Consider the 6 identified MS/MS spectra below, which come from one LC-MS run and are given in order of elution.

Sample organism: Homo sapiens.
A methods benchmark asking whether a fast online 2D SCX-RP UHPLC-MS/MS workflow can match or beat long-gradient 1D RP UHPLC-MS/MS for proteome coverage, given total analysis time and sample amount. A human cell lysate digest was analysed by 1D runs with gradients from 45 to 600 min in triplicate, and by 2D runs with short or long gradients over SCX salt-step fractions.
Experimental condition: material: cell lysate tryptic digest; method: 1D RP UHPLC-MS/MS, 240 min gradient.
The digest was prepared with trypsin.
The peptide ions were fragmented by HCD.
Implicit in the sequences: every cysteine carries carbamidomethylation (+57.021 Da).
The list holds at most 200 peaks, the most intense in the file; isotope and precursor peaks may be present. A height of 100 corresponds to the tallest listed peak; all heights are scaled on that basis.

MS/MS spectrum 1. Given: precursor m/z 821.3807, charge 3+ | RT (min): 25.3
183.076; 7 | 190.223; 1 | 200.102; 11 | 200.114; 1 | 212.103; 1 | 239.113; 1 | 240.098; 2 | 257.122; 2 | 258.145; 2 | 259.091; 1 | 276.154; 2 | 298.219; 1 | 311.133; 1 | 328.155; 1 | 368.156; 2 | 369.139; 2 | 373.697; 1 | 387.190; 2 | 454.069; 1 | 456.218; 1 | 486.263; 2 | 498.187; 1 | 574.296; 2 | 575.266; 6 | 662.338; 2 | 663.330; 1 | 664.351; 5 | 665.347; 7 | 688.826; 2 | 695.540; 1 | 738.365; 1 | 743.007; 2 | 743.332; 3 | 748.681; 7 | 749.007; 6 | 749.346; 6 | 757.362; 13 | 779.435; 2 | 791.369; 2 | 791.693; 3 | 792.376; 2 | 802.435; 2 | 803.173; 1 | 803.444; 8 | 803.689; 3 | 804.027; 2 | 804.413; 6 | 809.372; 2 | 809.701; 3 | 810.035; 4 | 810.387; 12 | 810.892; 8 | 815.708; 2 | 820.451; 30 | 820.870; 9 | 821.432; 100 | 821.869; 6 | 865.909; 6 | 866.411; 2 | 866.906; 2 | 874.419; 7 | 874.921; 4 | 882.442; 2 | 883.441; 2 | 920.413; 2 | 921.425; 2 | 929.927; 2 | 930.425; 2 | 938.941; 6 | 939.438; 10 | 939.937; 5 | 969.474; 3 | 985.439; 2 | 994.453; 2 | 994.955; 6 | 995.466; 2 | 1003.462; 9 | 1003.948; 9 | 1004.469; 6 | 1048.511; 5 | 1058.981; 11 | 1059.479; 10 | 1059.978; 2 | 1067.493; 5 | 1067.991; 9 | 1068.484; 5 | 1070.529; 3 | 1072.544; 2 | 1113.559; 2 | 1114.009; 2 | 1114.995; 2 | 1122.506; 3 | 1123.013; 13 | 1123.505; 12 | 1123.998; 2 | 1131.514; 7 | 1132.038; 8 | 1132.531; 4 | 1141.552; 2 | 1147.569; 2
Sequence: AQQQEEQGSVNDVKEEEKEEK selected as M+1 (prob. 90%)
Modifications: none; Measured neutral mass: 2461.120 Da (M+1 peak)
Fragment annotation: 276.154 y(2), 662.338 y(5), 791.369 y(6), 920.413 y(7), 1048.511 y(8), 1147.569 y(9), 574.296 y(9)^2, 688.826 y(11)^2, 738.365 y(12)^2, 810.387 y(14)^2, 874.419 y(15)^2, 938.941 y(16)^2, 1003.462 y(17)^2, 1067.493 y(18)^2, 1131.514 y(19)^2, 200.102 b(2), 328.155 b(3), 456.218 b(4), 258.145 y(2)-H2O, 387.190 y(3)-H2O, 865.909 y(15)-NH3^2, 929.927 y(16)-H2O^2, 994.453 y(17)-H2O^2, 994.955 y(17)-NH3^2, 1058.981 y(18)-NH3^2, 1122.506 y(19)-H2O^2, 1123.013 y(19)-NH3^2, 183.076 b(2)-NH3, 311.133 b(3)-NH3, 257.122 int(QQ), 259.091 int(EE), 792.376 y(6) iso1, 810.892 y(14)^2 iso1, 866.411 y(15)-NH3^2 iso1, 866.906 y(15)-NH3^2 iso2, 874.921 y(15)^2 iso1, 930.425 y(16)-H2O^2 iso1, 939.438 y(16)^2 iso1, 939.937 y(16)^2 iso2, 1059.479 y(18)-NH3^2 iso1, 1059.978 y(18)-NH3^2 iso2, 1067.991 y(18)^2 iso1, 1068.484 y(18)^2 iso2

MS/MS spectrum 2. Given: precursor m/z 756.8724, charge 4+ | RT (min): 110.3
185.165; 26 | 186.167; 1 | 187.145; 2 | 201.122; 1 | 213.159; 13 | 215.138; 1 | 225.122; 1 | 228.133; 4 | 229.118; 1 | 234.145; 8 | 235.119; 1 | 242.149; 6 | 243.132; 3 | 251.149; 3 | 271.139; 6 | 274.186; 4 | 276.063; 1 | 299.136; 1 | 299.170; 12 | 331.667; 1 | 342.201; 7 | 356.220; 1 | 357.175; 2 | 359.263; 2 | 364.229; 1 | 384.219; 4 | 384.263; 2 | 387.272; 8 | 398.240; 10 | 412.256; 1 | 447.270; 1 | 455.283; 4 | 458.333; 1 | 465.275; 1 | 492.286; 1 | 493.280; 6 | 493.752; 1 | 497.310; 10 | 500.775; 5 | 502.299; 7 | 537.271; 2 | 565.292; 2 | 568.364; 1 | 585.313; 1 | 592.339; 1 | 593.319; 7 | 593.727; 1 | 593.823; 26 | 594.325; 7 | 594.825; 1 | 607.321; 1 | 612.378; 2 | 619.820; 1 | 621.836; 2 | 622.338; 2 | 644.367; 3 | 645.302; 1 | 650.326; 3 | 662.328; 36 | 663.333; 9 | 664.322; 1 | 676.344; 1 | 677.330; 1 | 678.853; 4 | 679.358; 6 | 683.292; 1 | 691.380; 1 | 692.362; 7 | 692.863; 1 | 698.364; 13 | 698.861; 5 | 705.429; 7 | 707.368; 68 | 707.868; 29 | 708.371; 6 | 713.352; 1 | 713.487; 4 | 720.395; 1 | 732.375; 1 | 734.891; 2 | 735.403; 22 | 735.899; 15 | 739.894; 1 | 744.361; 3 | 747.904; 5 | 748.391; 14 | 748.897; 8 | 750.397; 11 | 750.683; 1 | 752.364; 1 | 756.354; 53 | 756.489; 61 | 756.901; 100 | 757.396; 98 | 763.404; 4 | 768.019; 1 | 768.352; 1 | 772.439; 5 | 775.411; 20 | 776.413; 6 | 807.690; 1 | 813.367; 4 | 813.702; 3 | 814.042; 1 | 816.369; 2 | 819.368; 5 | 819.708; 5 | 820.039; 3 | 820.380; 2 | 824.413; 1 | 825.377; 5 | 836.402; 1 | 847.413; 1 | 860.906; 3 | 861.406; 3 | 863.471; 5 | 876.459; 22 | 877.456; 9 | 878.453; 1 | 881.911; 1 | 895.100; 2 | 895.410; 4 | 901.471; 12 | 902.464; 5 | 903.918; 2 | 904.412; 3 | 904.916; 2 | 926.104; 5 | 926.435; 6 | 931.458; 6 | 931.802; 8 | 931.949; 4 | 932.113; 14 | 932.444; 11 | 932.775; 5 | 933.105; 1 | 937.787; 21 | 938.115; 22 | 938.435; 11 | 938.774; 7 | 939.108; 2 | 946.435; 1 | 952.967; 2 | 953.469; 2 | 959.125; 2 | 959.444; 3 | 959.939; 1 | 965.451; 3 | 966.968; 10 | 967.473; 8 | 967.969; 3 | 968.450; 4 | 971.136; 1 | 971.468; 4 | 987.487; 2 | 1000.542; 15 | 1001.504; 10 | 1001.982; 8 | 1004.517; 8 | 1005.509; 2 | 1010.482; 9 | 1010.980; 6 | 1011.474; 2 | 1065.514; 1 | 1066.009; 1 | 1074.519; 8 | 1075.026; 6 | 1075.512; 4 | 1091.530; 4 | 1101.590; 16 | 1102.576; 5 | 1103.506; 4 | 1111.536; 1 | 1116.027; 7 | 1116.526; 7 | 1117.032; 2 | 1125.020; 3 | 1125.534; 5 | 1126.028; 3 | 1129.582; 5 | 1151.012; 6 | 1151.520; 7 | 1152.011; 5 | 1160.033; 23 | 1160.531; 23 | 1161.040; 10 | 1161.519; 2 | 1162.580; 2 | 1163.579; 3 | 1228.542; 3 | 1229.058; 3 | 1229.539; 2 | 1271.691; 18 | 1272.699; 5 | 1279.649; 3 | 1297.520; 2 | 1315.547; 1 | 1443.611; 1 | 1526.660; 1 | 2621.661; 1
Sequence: LVELIHPSQDEDRQSNASQTLCDIVR selected as M+1 (prob. 90%)
Modifications: only the fixed ones; Measured neutral mass: 3023.460 Da (M+1 peak)
Fragment annotation: 274.186 y(2), 387.272 y(3), 502.299 y(4), 662.328 y(5), 331.667 y(5)^2, 775.411 y(6), 876.459 y(7), 1004.517 y(8), 1091.530 y(9), 1162.580 y(10), 824.413 y(14)^2, 881.911 y(15)^2, 946.435 y(16)^2, 1160.033 y(20)^2, 1228.542 y(21)^2, 819.368 y(21)^3, 937.787 y(24)^3, 213.159 b(2), 342.201 b(3), 455.283 b(4), 568.364 b(5), 705.429 b(6), 931.458 b(16)^2, 966.968 b(17)^2, 1010.482 b(18)^2, 1074.519 b(19)^2, 1125.020 b(20)^2, 645.302 y(5)-NH3, 987.487 y(8)-NH3, 493.752 y(8)-H2O^2, 537.271 y(9)-H2O^2, 1151.012 y(20)-H2O^2, 1000.542 b(9)-NH3, 500.775 b(9)-NH3^2, 1001.504 b(18)-H2O^2, 1001.982 b(18)-NH3^2, 1065.514 b(19)-H2O^2, 1116.027 b(20)-H2O^2, 185.165 a(2), 752.364 precursor-NH3^4, 187.145 int(TL-CO), 201.122 int(VE-CO), 215.138 int(TL), 225.122 int(EL-H2O), 229.118 int(VE), 235.119 int(HP), 243.132 int(EL), 251.149 int(IH), 276.063 int(CD), 186.167 a(2) iso1, 663.333 y(5) iso1, 776.413 y(6) iso1, 819.708 y(21)^3 iso1, 820.039 y(21)^3 iso2, 820.380 y(21)^3 iso3, 877.456 y(7) iso1, 878.453 y(7) iso2, 938.115 y(24)^3 iso1, 967.473 b(17)^2 iso1, 967.969 b(17)^2 iso2, 1010.980 b(18)^2 iso1, 1011.474 b(18)^2 iso2, 1066.009 b(19)-H2O^2 iso1, 1075.026 b(19)^2 iso1, 1116.526 b(20)-H2O^2 iso1, 1117.032 b(20)-H2O^2 iso2, 1151.520 y(20)-H2O^2 iso1, 1160.531 y(20)^2 iso1, 1161.040 y(20)^2 iso2, 1163.579 y(10) iso1

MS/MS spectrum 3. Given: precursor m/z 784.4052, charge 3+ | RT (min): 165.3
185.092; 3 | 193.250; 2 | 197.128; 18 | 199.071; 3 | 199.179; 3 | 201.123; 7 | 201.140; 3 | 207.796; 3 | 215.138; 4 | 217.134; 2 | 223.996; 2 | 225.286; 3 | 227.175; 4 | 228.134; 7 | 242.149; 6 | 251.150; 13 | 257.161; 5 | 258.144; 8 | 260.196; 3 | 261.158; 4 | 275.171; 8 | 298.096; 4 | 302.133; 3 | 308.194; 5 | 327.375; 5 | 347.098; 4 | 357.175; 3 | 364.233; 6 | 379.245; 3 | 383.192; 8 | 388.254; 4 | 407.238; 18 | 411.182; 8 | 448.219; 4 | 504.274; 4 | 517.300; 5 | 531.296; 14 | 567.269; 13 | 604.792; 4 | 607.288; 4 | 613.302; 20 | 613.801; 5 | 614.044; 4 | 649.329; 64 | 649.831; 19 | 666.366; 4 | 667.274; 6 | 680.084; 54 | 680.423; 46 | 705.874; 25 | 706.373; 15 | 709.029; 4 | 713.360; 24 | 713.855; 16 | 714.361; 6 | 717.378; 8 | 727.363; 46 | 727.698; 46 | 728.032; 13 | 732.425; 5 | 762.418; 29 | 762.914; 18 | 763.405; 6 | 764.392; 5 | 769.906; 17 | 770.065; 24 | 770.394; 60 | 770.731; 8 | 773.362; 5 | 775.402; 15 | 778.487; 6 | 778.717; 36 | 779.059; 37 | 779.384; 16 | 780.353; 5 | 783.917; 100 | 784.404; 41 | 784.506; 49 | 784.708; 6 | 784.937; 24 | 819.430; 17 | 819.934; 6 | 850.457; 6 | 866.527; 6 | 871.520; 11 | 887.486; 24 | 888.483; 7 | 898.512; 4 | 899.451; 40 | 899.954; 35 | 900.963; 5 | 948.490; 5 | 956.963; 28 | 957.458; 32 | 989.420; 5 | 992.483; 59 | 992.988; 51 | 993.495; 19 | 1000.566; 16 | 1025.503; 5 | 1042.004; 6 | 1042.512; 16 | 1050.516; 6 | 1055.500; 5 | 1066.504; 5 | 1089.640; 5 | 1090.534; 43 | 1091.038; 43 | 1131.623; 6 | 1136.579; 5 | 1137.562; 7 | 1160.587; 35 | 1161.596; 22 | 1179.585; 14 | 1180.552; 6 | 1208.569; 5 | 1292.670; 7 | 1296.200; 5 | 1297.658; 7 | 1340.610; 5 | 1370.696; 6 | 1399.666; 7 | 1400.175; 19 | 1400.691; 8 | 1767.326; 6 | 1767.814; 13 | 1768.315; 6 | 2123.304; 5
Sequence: [+43.0058]-KPVADCVISIPSFFTDAERR (prob. 98%)
Modifications: carbamylation on the N-terminus; Measured neutral mass: 2350.194 Da
Fragment annotation: 531.296 y(4), 613.302 y(10)^2, 713.360 y(12)^2, 769.906 y(13)^2, 819.430 y(14)^2, 899.451 y(15)^2, 956.963 y(16)^2, 992.483 y(17)^2, 1042.004 y(18)^2, 1090.534 y(19)^2, 727.363 y(19)^3, 1208.569 y(10)-NH3, 604.792 y(10)-NH3^2, 251.150 b(2)-H2O, 1292.670 b(12)-H2O, 778.717 precursor-NH3^3, 383.192 int(PVAD), 613.801 y(10)^2 iso1, 727.698 y(19)^3 iso1, 728.032 y(19)^3 iso2, 819.934 y(14)^2 iso1, 899.954 y(15)^2 iso1, 957.458 y(16)^2 iso1, 992.988 y(17)^2 iso1, 993.495 y(17)^2 iso2, 1091.038 y(19)^2 iso1

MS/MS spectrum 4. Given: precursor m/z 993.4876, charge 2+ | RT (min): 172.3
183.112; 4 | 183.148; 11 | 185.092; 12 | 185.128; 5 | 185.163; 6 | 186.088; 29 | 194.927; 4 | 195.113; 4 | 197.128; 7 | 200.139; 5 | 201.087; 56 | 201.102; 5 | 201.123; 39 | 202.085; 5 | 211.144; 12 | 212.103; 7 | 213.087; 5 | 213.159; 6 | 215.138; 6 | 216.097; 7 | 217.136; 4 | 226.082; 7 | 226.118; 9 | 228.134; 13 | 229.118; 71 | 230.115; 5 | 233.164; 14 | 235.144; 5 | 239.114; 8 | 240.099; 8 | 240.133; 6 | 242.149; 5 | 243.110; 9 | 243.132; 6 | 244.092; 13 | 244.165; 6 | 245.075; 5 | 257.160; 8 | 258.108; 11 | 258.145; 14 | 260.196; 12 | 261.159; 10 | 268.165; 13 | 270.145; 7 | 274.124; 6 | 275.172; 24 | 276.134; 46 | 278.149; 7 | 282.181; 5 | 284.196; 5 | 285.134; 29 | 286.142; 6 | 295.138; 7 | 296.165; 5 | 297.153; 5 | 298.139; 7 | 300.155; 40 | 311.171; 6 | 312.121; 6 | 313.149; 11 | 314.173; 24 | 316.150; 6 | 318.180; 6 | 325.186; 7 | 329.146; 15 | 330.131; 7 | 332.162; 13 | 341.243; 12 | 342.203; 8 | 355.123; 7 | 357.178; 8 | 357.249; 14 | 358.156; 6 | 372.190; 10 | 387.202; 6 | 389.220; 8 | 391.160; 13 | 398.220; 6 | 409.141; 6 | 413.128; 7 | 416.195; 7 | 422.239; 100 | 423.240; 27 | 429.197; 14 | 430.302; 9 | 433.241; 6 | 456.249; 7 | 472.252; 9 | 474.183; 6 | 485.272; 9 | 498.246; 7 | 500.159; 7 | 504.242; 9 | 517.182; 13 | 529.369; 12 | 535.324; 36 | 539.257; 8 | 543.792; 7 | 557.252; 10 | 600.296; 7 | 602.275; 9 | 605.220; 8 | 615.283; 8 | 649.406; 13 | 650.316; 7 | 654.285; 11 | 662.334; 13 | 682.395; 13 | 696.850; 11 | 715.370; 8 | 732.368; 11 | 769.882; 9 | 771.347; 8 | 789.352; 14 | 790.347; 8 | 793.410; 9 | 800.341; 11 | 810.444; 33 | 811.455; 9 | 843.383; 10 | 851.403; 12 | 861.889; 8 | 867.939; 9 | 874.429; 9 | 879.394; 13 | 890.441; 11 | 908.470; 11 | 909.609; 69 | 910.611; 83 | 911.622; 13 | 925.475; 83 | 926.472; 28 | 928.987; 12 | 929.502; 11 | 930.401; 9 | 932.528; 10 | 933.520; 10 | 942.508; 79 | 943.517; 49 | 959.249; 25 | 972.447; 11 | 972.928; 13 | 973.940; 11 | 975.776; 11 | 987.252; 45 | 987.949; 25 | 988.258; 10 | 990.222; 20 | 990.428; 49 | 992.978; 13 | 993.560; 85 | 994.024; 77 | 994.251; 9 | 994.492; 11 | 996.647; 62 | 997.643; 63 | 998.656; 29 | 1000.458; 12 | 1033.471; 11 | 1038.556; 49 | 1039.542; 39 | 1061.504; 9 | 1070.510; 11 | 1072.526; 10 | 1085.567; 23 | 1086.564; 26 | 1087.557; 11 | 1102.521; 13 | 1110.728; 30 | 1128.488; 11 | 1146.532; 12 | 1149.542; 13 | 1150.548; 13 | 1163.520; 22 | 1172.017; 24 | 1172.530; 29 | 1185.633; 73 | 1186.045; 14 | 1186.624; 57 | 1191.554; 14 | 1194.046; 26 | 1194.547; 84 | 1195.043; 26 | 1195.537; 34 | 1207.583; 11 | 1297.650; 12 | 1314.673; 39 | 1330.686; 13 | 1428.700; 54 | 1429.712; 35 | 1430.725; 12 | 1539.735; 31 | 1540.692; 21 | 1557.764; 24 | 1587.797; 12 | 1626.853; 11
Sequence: VEAEQNEFIDQFIFQK selected as M+1 (prob. 90%)
Modifications: none; Measured neutral mass: 1984.961 Da (M+1 peak)
Fragment annotation: 275.172 y(2), 422.239 y(3), 535.324 y(4), 682.395 y(5), 810.444 y(6), 925.475 y(7), 1038.556 y(8), 1185.633 y(9), 1314.673 y(10), 1428.700 y(11), 229.118 b(2), 300.155 b(3), 429.197 b(4), 557.252 b(5), 800.341 b(7), 257.160 y(2)-H2O, 258.145 y(2)-NH3, 1297.650 y(10)-NH3, 1539.735 y(12)-NH3, 769.882 y(12)-H2O^2, 201.123 a(2), 992.978 precursor^2, 312.121 int(EAE-H2O), 329.146 int(AEQ), 330.131 int(EAE), 357.178 int(IDQ), 389.220 int(QFI), 391.160 int(NEF), 504.242 int(NEFI), 423.240 y(3) iso1, 811.455 y(6) iso1, 926.472 y(7) iso1, 1429.712 y(11) iso1, 1430.725 y(11) iso2

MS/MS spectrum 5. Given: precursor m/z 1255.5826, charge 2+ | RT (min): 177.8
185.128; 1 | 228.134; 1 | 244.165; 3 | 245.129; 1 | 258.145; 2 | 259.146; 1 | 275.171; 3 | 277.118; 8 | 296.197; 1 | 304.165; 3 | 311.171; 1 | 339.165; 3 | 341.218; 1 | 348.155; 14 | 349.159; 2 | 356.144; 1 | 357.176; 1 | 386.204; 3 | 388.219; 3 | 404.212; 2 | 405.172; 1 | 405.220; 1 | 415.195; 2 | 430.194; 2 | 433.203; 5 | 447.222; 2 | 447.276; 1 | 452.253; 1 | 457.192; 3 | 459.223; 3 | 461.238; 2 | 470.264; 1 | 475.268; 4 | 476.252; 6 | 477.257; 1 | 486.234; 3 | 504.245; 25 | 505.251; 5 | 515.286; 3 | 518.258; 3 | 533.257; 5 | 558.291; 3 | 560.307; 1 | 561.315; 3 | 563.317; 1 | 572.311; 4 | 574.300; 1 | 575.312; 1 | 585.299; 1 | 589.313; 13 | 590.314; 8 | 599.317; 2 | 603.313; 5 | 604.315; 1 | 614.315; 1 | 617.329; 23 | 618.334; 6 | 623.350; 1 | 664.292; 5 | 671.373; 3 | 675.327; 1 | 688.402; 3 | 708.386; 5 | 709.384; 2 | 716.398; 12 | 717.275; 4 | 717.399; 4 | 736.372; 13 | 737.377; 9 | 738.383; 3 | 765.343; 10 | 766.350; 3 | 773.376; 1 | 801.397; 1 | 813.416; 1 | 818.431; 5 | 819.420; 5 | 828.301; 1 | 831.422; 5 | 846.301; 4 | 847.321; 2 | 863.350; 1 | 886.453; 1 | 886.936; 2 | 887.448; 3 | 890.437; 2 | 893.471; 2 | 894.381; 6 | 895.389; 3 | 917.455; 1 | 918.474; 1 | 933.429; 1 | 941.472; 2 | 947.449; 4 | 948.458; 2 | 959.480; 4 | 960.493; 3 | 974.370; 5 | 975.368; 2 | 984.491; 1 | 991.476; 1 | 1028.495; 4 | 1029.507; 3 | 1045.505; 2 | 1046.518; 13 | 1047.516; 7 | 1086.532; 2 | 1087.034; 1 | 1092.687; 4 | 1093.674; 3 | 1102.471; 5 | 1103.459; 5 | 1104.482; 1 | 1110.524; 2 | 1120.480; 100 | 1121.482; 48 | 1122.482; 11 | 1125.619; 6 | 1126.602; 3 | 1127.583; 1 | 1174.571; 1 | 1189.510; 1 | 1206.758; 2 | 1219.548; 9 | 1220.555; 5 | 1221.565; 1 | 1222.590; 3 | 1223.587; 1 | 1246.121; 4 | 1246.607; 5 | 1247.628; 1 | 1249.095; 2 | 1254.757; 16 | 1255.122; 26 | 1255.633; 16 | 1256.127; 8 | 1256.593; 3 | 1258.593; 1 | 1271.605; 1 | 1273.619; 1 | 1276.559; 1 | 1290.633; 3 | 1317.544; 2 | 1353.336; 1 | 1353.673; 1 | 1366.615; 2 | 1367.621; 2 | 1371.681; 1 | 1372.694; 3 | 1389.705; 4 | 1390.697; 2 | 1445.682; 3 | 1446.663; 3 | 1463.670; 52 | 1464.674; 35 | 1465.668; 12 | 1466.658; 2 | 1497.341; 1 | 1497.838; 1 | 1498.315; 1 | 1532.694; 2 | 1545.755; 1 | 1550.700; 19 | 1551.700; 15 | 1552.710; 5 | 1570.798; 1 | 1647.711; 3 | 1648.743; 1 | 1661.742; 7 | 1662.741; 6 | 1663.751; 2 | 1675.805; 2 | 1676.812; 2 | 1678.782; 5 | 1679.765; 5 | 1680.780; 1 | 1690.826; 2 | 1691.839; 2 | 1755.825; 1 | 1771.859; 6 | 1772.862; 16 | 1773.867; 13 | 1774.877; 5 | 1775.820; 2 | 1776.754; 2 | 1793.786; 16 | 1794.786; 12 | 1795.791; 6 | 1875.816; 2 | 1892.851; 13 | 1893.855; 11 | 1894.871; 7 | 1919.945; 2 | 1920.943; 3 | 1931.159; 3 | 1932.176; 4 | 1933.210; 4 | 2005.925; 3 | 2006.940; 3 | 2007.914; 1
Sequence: GVFEAIVDQSPFVPEETMEEQK selected as M+1 (prob. 90%)
Modifications: none; Measured neutral mass: 2509.151 Da (M+1 peak)
Fragment annotation: 275.171 y(2), 404.212 y(3), 533.257 y(4), 664.292 y(5), 765.343 y(6), 894.381 y(7), 1120.480 y(9), 1219.548 y(10), 1366.615 y(11), 1463.670 y(12), 1550.700 y(13), 1793.786 y(15), 1892.851 y(16), 2005.925 y(17), 304.165 b(3), 433.203 b(4), 504.245 b(5), 617.329 b(6), 716.398 b(7), 831.422 b(8), 959.480 b(9), 1046.518 b(10), 1290.633 b(12), 1389.705 b(13), 258.145 y(2)-NH3, 386.204 y(3)-H2O, 1102.471 y(9)-H2O, 1103.459 y(9)-NH3, 1532.694 y(13)-H2O, 1661.742 y(14)-NH3, 1776.754 y(15)-NH3, 1875.816 y(16)-NH3, 415.195 b(4)-H2O, 486.234 b(5)-H2O, 599.317 b(6)-H2O, 813.416 b(8)-H2O, 941.472 b(9)-H2O, 1028.495 b(10)-H2O, 1273.619 b(12)-NH3, 1371.681 b(13)-H2O, 476.252 a(5), 688.402 a(7), 185.128 int(AI), 245.129 int(PF), 277.118 int(FE), 348.155 int(FEA), 356.144 int(PEE), 430.194 int(VDQS), 447.222 int(VFEA), 457.192 int(PEET), 461.238 int(FEAI), 717.275 int(PEETME), 349.159 int(FEA) iso1, 477.257 a(5) iso1, 505.251 b(5) iso1, 618.334 b(6) iso1, 717.399 b(7) iso1, 766.350 y(6) iso1, 895.389 y(7) iso1, 1029.507 b(10)-H2O iso1, 1047.516 b(10) iso1, 1121.482 y(9) iso1, 1122.482 y(9) iso2, 1220.555 y(10) iso1, 1221.565 y(10) iso2, 1367.621 y(11) iso1, 1372.694 b(13)-H2O iso1, 1390.697 b(13) iso1, 1464.674 y(12) iso1, 1465.668 y(12) iso2, 1551.700 y(13) iso1, 1552.710 y(13) iso2, 1662.741 y(14)-NH3 iso1, 1663.751 y(14)-NH3 iso2, 1794.786 y(15) iso1, 1795.791 y(15) iso2, 1893.855 y(16) iso1, 1894.871 y(16) iso2, 2006.940 y(17) iso1

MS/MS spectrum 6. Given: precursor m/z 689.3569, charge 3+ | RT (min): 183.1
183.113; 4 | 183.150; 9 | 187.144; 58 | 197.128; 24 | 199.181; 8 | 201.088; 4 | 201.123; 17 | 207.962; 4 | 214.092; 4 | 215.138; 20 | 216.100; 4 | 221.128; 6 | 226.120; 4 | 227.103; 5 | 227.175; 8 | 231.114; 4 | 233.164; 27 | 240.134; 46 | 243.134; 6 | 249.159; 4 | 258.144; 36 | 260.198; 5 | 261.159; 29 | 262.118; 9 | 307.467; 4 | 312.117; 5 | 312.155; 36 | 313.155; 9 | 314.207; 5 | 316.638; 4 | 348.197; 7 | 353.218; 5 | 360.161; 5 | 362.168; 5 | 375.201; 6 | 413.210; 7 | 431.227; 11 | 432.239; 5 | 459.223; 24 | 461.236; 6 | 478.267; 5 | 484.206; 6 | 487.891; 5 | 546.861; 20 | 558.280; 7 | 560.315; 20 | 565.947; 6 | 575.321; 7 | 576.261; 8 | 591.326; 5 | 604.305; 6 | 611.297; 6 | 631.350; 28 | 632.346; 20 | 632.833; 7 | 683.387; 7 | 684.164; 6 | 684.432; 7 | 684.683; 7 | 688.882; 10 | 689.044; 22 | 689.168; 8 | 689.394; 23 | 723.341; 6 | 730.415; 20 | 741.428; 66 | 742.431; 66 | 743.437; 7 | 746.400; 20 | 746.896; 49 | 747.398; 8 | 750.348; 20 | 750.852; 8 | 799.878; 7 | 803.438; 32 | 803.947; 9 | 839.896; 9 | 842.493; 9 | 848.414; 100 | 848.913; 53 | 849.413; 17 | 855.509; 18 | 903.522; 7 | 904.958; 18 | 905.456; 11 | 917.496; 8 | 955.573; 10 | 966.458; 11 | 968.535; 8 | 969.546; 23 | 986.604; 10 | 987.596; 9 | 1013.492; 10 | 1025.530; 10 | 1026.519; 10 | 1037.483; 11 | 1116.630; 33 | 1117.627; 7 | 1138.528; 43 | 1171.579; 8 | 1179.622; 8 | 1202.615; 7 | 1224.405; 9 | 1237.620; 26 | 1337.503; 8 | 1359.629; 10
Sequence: [+43.0058]-ITLPVDFVTADKFDENAK (prob. 99%)
Modifications: carbamylation on the N-terminus; Measured neutral mass: 2065.049 Da
Fragment annotation: 461.236 y(4), 576.261 y(5), 723.341 y(6), 362.168 y(6)^2, 966.458 y(8), 1037.483 y(9), 1138.528 y(10), 1237.620 y(11), 750.348 y(13)^2, 799.878 y(14)^2, 848.414 y(15)^2, 565.947 y(15)^3, 904.958 y(16)^2, 258.144 b(2), 201.123 y(2)-NH3, 839.896 y(15)-NH3^2, 240.134 b(2)-H2O, 353.218 b(3)-H2O, 312.155 int(PVD), 459.223 int(PVDF), 313.155 int(PVD) iso1, 750.852 y(13)^2 iso1, 848.913 y(15)^2 iso1, 849.413 y(15)^2 iso2, 905.456 y(16)^2 iso1